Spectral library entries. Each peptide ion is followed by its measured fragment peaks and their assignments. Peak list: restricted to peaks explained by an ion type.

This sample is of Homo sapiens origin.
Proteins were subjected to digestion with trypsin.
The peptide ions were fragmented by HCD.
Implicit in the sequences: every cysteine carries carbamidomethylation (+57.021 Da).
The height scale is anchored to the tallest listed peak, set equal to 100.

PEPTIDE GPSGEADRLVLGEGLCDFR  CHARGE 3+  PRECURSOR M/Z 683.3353
120.081:8% F immonium
127.087:65% a2
155.082:49% b2
171.113:10% internal LG
175.119:9% y1
185.093:8% internal PS
187.072:9% internal GE
242.114:18% b3
322.188:100% y2
597.244:28% y4
710.332:8% y5
767.352:41% y6
883.431:14% b9
896.389:14% y7
947.466:10% y17^2
953.417:56% y8
982.497:24% b10
1066.499:31% y9
Conf.: near certain, 99%

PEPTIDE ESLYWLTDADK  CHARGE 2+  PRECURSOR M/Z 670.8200
129.103:29% y1-18
130.087:13% y1-17
136.076:100% Y immonium
147.113:20% y1
159.092:22% W immonium
189.088:7% a2
199.071:22% b2-18
201.124:6% internal SL
217.082:19% b2
312.156:23% b3-18
330.168:7% b3
350.149:12% internal YW
448.206:14% y4
549.252:29% y5
662.337:48% y6
848.419:44% y7
1011.472:25% y8
1124.570:7% y9
Conf.: very likely, 90%

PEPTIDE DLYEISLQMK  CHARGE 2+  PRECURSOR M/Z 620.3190
129.103:4% y1-18
130.087:4% y1-17
136.076:60% Y immonium
147.113:9% y1
201.124:100% a2
229.119:45% b2
265.119:23% internal YE-28
278.154:10% y2
293.114:46% internal YE
329.182:4% internal SLQ
388.203:3% y3-18
389.188:8% y3-17
392.183:18% b3
406.207:15% y3
493.230:3% a4
519.293:13% y4
521.225:18% b4
588.316:2% y5-18
606.328:52% y5
719.414:66% y6
830.448:3% y7-18
848.454:42% y7
1011.518:38% y8
Conf.: near certain, 99%